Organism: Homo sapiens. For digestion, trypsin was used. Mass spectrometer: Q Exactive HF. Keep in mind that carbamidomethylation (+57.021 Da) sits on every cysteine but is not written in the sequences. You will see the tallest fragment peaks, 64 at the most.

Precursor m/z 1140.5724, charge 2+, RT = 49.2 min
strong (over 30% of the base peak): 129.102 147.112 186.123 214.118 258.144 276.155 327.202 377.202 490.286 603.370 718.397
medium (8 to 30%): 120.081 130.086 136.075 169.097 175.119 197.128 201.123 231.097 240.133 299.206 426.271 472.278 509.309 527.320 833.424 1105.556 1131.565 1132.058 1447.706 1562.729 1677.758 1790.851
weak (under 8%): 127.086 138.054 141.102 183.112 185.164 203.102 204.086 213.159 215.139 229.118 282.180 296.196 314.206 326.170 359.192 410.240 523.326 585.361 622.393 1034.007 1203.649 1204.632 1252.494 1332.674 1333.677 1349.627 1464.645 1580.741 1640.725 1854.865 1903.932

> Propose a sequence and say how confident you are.
NVLVTLYERDEDN(+0.98)N(+0.98)LLTEK
Estimated confidence: 0.99

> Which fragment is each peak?
y1-H2O	129.102
y1-NH3	130.086
imm. Y	136.075
y1	147.112
internal VT-H2O	183.112
internal VL-CO	185.164
a2	186.123
internal TL-H2O	197.128
internal VT	201.123
internal TE-CO	203.102
internal VL	213.159
b2	214.118
internal TL	215.139
internal N(+0.98)L	229.118
internal TE	231.097
y2-H2O	258.144
y2	276.155
internal LVT-H2O	296.196
a3	299.206
internal LVT	314.206
b3	327.202
y3-H2O	359.192
y3	377.202
b4	426.271
y4-H2O	472.278
y4	490.286
b5-H2O	509.309
b5	527.320
y5-H2O	585.361
y5	603.370
b6-H2O	622.393
y6	718.397
y7	833.424
y17 2+	1034.007
precursor-H2O 2+	1131.565
precursor-NH3 2+	1132.058
b11	1332.674
b11 iso1	1333.677
b12	1447.706
b13	1562.729
y13	1640.725
b14	1677.758
b15	1790.851
y15	1854.865
b16	1903.932